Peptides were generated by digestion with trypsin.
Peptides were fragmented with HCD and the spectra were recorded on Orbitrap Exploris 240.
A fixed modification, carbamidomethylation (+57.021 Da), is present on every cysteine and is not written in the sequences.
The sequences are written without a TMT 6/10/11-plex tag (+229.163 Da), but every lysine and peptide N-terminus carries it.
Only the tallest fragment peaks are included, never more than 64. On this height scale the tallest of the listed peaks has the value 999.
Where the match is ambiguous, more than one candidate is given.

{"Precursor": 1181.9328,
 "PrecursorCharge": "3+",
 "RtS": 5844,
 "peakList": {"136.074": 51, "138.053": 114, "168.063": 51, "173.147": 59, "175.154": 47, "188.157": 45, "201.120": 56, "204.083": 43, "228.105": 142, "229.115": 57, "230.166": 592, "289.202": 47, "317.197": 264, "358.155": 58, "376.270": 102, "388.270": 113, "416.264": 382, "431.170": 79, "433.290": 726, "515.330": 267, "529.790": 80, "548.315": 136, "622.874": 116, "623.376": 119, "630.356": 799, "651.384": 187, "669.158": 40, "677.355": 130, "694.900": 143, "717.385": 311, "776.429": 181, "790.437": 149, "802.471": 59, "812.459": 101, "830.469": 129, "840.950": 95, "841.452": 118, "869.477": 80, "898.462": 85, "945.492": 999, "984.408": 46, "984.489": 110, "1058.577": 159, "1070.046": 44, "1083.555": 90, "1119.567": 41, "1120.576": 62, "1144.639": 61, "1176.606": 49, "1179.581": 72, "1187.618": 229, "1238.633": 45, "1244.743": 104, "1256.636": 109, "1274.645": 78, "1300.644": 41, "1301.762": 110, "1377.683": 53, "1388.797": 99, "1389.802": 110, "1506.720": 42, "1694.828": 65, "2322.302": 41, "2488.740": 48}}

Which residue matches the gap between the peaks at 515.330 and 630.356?
That is a gap of 115.026, so it matches aspartate (D) (residue mass 115.027).

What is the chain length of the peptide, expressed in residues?
26 residues in total.

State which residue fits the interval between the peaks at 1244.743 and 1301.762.
The interval measures 57.019 and matches glycine (G), residue mass 57.021.

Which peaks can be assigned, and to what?
136.074 → imm. Y
201.120 → int SL
229.115 → int LD
230.166 → whole tag
289.202 → a1
317.197 → b1
358.155 → int DIE
376.270 → y1
388.270 → a2
416.264 → b2
431.170 → int DSLD
433.290 → y2
515.330 → b3
548.315 → y3
622.874 → y7++
623.376 → y7++ 13C
630.356 → b4
651.384 → y8++
677.355 → y4
694.900 → y9++
717.385 → b5
776.429 → y10++
790.437 → y5
802.471 → a6
812.459 → b6-H2O
830.469 → b6
840.950 → y11++
841.452 → y11++ 13C
869.477 → int PKLEDG
898.462 → y12++
945.492 → b7
1058.577 → b8
1070.046 → y15++
1187.618 → b9
1244.743 → y7
1256.636 → b10-H2O
1274.645 → b10
1301.762 → y8
1377.683 → b21++
1388.797 → y9
1389.802 → y9 13C
1506.720 → y23-NH3++

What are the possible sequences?
SVVDSLDIESMTIEDEYSGPKLEDGK, probability 99%

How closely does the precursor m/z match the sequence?
The computed m/z is 1181.9459; the error is therefore -11.1 ppm.

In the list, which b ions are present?
b1, b2, b3, b4, b5, b6, b7, b8, b9, b10 and b21.

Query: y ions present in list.
y1, y2, y3, y4, y5, y7, y8, y9, y10, y11, y12 and y15.

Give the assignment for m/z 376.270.
m/z 376.270 is identified as y1, representing the last residue (K), charge 1+.